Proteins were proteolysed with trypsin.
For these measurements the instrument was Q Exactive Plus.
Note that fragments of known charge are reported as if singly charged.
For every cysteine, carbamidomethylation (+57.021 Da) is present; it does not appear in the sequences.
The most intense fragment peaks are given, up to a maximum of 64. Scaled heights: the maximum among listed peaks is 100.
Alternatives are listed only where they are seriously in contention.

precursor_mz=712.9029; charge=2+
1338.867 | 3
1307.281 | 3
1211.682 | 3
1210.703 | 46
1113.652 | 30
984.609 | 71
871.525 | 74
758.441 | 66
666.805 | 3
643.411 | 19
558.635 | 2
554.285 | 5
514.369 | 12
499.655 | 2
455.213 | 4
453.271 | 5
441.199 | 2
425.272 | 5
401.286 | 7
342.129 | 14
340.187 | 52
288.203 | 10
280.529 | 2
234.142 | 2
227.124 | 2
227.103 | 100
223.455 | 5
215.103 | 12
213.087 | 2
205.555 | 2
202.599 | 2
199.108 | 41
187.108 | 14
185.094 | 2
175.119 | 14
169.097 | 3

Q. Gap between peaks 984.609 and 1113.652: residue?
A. Gap 129.043: glutamate (E), residue mass 129.043.

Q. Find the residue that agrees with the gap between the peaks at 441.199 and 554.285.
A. Between the peaks lies a gap of 113.086, matching leucine or isoleucine (L/I), for which the residue mass is 113.084.

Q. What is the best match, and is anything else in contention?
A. VDPELIDELLLR, 0.99

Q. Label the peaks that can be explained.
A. y1 175.12, DP-28 internal 185.09, a2 187.11, PE-28 internal 199.11, DP internal 213.09, b2 215.10, PE internal 227.10, y2 288.20, PEL internal 340.19, DPE internal 342.13, y3 401.29, b4 441.20, PELI internal 453.27, DPEL internal 455.21, y4 514.37, b5 554.29, y5 643.41, y6 758.44, y7 871.53, y8 984.61, y9 1113.65, y10 1210.70

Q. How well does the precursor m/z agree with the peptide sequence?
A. The mass error is -0.7 ppm, as the calculated m/z is 712.9034.

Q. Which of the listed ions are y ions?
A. y1, y2, y3, y4, y5, y6, y7, y8, y9 and y10.

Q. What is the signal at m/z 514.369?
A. Assignment for m/z 514.369: y4, i.e. the last 4 residues (LLLR), charge 1+.

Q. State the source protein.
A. Carboxypeptidase regulatory-like domain-containing protein (NVIE_014210, A0A060HQ32), residues 26 to 37.